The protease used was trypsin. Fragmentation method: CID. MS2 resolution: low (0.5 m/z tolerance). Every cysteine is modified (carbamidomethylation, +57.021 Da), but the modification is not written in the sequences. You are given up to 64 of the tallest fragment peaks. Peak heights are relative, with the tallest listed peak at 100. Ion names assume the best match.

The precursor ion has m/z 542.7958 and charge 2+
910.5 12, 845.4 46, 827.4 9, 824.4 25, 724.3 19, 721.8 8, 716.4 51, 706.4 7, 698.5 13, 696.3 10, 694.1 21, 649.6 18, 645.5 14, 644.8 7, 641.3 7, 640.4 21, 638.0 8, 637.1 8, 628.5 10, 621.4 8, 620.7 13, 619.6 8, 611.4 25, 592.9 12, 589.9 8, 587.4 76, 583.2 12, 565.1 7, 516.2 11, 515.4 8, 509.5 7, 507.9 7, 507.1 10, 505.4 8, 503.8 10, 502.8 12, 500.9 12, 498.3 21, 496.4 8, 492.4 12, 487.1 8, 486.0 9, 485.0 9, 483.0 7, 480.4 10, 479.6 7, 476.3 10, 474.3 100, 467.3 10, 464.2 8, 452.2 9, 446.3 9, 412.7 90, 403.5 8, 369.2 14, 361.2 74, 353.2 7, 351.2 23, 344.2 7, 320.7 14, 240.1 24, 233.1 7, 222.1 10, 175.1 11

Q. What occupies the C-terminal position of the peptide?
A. R, that is, arginine.

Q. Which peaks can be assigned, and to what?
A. [(175.1, "y1"), (222.1, "b2-H2O"), (240.1, "b2"), (344.2, "y2-NH3"), (351.2, "b3-H2O"), (361.2, "y2"), (369.2, "b3"), (474.3, "y3"), (498.3, "b4"), (587.4, "y4"), (611.4, "b5"), (706.4, "b6-H2O"), (716.4, "y5"), (724.3, "b6"), (827.4, "y6-H2O"), (845.4, "y6"), (910.5, "b7")]

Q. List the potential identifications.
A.
* [-17.0265]-QKEELLWR | 99%

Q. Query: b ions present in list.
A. b2, b3, b4, b5, b6 and b7.

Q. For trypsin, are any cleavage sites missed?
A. 1 in total, after K2.